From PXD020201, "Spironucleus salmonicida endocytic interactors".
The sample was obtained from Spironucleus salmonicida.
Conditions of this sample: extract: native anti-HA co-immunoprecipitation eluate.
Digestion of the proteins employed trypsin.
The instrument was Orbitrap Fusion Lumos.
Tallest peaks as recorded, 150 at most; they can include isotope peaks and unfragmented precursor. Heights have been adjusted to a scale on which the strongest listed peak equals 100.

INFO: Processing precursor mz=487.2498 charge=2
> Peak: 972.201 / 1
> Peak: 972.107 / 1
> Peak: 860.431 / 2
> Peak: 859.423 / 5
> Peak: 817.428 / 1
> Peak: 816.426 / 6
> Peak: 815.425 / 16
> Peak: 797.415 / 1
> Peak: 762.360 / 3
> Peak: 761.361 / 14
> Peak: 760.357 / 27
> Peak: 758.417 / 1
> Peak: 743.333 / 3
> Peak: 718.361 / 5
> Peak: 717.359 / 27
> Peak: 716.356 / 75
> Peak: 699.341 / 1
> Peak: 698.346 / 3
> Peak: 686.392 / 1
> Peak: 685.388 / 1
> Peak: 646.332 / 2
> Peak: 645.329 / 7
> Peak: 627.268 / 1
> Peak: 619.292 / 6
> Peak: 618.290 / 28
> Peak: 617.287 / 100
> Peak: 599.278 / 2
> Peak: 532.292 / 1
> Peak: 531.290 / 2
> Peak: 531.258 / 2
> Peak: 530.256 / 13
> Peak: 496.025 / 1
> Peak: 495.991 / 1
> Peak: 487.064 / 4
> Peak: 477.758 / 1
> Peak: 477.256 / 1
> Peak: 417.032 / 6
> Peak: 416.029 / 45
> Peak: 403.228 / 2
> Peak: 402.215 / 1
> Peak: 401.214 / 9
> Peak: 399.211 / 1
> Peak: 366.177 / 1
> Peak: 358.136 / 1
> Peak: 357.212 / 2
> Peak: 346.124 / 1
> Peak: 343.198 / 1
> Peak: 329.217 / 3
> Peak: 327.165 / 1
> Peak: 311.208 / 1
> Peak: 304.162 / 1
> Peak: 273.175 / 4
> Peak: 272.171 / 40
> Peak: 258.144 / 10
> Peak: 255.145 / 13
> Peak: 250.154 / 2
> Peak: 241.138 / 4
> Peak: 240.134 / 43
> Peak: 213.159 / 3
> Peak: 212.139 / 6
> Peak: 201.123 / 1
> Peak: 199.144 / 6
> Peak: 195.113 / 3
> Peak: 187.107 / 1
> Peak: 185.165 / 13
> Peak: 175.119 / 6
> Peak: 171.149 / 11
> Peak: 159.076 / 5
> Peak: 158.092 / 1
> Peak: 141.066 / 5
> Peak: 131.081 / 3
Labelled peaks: y1 +R at 175.119; y2 +P at 272.171; y3 +E at 401.214; y4 +E at 530.256; y5 +S at 617.287; y6 +V at 716.356; y7 +V at 815.425; b2 +GT at 159.076; b3 +V at 258.144; b4 +V at 357.212; y1-17 at 158.092; y2-17 at 255.145; y5-18 at 599.278; y6-18 at 698.346; y7-18 at 797.415; y7-18(2+) at 399.211; b2-18 at 141.066; b3-18 at 240.134; a2 at 131.081; a4 at 329.217; VV-28 internal at 171.149; VS internal at 187.107; VV internal at 199.144; TV internal at 201.123; SEE internal at 346.124; b3-18+i at 241.138; y2+i at 273.175; y3+i at 402.215; y4+i at 531.258; y5+i at 618.290; y5+2i at 619.292; y6+i at 717.359; y6+2i at 718.361; y7+i at 816.426; y7+2i at 817.428
Top hit: GTVVSEEPR - secure
Modifications: none
Chemical formula: C40H68N12O16
Matched intensity: 73%
Backbone bonds with an ion: 7 of 8
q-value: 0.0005
Species: Spironucleus salmonicida
Observed mass: 972.485 Da
Residues the ladder does not order: G1-T2
Probably co-isolated: LVDNQVER, charge 2, m/z 486.76; its peaks: b2 at 213.159; y2 at 304.162; y3 at 403.228; y4 at 531.290; y5 at 645.329; y6 at 760.357; y7 at 859.423